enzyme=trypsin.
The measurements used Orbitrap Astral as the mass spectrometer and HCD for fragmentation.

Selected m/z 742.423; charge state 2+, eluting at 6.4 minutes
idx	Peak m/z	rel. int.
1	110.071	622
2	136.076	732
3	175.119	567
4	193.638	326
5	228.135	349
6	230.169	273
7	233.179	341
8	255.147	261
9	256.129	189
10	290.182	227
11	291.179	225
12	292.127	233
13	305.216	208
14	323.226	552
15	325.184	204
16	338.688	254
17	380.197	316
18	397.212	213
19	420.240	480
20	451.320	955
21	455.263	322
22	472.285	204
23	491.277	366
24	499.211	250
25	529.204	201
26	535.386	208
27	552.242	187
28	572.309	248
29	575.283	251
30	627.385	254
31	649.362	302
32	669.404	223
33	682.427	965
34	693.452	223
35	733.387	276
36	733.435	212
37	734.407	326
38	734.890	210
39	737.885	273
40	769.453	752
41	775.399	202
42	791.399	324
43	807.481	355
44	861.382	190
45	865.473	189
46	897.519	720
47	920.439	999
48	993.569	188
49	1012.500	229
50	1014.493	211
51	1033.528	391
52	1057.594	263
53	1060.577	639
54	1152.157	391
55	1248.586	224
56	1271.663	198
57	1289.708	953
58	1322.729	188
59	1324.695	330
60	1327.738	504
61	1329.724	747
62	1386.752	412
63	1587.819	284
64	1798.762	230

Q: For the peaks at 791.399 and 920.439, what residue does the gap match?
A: The difference is 129.040, which corresponds to glutamate (E), residue mass 129.043.

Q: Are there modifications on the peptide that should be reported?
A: Yes, report a TMTpro tag on the N-terminus and a TMTpro tag on K7.

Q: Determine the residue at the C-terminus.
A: Lysine (K).

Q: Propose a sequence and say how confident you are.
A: (tmtpro)-DAWNELK(tmtpro) (confident, 99%)

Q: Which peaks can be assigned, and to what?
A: 305.216 = cleaved tag | 420.240 = b1 | 451.320 = y1 | 491.277 = b2 | 649.362 = a3 | 693.452 = y3 | 791.399 = b4 | 807.481 = y4 | 920.439 = b5 | 993.569 = y5 | 1033.528 = b6

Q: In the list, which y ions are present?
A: y1, y3, y4 and y5.